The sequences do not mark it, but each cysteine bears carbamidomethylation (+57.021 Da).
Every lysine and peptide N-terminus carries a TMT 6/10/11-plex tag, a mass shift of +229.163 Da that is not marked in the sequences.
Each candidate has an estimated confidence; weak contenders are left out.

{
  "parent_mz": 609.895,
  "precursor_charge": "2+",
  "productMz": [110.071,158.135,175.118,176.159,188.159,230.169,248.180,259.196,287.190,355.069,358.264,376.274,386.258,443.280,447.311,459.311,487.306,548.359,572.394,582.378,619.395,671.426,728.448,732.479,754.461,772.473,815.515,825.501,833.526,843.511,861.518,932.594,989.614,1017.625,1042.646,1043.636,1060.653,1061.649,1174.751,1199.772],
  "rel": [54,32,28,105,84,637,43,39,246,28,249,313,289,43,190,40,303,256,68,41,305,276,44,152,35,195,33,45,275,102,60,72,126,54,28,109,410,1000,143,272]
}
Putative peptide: GVTLATAK
Est. probability: 99%
PTMs: only the fixed ones
Chemical formula: C49[13C]8H101N11[15N]2O15
Intensity explained: 60%
Bond coverage: 7 of 7
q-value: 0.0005
Organism: Nematostella vectensis
Measured neutral mass: 1217.775 Da
Fragment assignments: whole tag at 230.17; a(1) at 259.20; b(1) at 287.19; a(2) at 358.26; y(1) at 376.27; b(2) at 386.26; y(2) at 447.31; a(3) at 459.31; b(3) at 487.31; y(3) at 548.36; b(4)-H2O at 582.38; y(4) at 619.40; b(5) at 671.43; y(5) at 732.48; b(6)-H2O at 754.46; b(6) at 772.47; y(6)-H2O at 815.52; b(7)-H2O at 825.50; y(6) at 833.53; b(7) at 843.51; y(7) at 932.59

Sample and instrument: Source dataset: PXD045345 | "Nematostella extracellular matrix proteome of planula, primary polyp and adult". Taxonomy: Nematostella vectensis. Conditions of this sample: material: decellularized mesoglea (extracellular matrix). Proteins were cut into peptides with trypsin. Instrument: Q Exactive.